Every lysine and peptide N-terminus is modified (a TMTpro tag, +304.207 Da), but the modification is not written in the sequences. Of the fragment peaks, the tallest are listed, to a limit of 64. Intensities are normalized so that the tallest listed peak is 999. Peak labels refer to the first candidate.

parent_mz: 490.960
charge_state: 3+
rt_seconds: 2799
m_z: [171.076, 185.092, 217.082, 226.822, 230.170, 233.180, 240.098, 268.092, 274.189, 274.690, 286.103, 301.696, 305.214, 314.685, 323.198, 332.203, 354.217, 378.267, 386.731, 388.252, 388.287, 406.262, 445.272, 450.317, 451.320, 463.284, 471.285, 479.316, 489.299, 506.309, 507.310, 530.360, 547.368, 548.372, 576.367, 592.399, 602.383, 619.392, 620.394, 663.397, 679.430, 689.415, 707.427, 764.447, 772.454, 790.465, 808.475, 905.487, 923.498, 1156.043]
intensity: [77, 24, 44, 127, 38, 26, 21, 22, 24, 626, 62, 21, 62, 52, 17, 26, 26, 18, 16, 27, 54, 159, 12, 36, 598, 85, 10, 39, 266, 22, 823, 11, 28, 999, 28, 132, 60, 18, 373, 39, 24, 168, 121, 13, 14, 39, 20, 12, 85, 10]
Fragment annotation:
217.082 internal-TD
274.690 y2²⁺
305.214 cleaved tag
323.198 y3-H2O²⁺
332.203 y3²⁺
378.267 a1
406.262 b1
451.320 y1
479.316 a2
489.299 b2-H2O
507.310 b2
530.360 y2-H2O
548.372 y2
592.399 a3
602.383 b3-H2O
620.394 b3
663.397 y3
679.430 a4
689.415 b4-H2O
707.427 b4
764.447 y4
790.465 b5-H2O
808.475 b5
905.487 b6-H2O
923.498 b6
Sequence: TTLSTDPK 0.99
Calculated mass: 1469.8587 Da | Backbone bonds with an ion: 7 of 7 | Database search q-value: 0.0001 | Precursor neutral mass: 1469.858 Da | Stretches of unproven order: none

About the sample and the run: Proteolytic enzyme: trypsin. The instrument in this experiment was Orbitrap Fusion Lumos.